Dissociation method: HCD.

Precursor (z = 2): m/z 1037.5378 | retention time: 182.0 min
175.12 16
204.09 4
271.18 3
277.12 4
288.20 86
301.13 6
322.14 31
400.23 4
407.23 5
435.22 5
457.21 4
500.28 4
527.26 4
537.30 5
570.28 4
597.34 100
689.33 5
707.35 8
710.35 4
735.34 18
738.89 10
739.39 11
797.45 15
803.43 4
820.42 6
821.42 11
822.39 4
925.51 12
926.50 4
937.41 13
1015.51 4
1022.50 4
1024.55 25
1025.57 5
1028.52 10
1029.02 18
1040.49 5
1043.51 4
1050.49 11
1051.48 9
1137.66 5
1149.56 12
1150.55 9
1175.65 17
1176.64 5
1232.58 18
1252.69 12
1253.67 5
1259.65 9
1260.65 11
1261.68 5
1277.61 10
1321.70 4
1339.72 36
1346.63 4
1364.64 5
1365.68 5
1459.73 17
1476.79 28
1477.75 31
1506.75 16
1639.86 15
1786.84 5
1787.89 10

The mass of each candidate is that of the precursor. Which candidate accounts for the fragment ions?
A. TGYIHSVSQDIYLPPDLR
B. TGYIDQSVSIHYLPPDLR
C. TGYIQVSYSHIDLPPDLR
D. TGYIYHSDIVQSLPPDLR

Choice D (TGYIYHSDIVQSLPPDLR). Matches among the b and y ions: 11 for A, 11 for B, 11 for C and 24 for D.

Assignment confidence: very strong
Annotated peaks:
175.12  y1
271.18  y2-NH3
288.20  y2
301.13  internal YH
322.14  b3
407.23  a4
435.22  b4
500.28  y4
597.34  y5
707.35  a6
735.34  b6
738.89  y13^2
739.39  y13^2 13C
797.45  y7
820.42  y14^2
822.39  b7
925.51  y8
937.41  b8
1028.52  p-H2O^2
1029.02  p-NH3^2
1050.49  b9
1137.66  y10
1149.56  b10
1252.69  y11
1277.61  b11
1321.70  y12-H2O
1339.72  y12
1346.63  b12-H2O
1364.64  b12
1459.73  b13-H2O
1476.79  y13
1477.75  b13
1639.86  y14
1786.84  b16